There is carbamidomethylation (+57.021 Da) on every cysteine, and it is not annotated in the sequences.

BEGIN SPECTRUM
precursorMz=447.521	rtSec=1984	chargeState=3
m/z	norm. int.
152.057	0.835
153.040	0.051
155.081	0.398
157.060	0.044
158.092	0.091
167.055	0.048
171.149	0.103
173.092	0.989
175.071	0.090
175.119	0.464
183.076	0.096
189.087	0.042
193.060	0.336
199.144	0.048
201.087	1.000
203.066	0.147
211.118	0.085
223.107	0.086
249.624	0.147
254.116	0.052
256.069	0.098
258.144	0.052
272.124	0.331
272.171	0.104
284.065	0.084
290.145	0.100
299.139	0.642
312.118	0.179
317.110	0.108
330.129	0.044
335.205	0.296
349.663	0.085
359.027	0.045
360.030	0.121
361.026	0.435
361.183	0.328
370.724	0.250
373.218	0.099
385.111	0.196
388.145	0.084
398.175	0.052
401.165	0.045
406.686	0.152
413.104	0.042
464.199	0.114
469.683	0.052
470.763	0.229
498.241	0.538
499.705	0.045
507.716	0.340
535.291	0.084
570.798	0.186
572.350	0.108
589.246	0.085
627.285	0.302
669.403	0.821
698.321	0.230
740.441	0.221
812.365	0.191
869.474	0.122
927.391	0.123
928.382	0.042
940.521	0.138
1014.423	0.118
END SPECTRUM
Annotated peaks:
ion	m/z
y1-NH3	158.092
y1	175.119
y4²⁺	249.624
y2	290.145
a2	299.139
internal SDN	317.110
y6²⁺	349.663
y3	361.183
internal SDNA	388.145
y7-NH3²⁺	398.175
y7²⁺	406.686
y8²⁺	464.199
y4	498.241
y9²⁺	507.716
y10²⁺	589.246
y5	627.285
y6	698.321
y7	812.365
y8	927.391
y9	1014.423
ID: YYSDNAEHADR
Probability: 0.99
Runners-up: n/a
Modifications: none
Molecular formula: C56H77N17O22
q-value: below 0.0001
Source protein: Uncharacterized protein (SPO0915, Q5LUY7)
Species: Ruegeria pomeroyi

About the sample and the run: The study covers Alteromonas macleodii and Ruegeria pomeroyi DSS-3. Sample conditions: strain: DSS-3; material: cells; medium: glucose + acetate. Peptides were generated by digestion with trypsin. For these measurements the instrument was Orbitrap Fusion.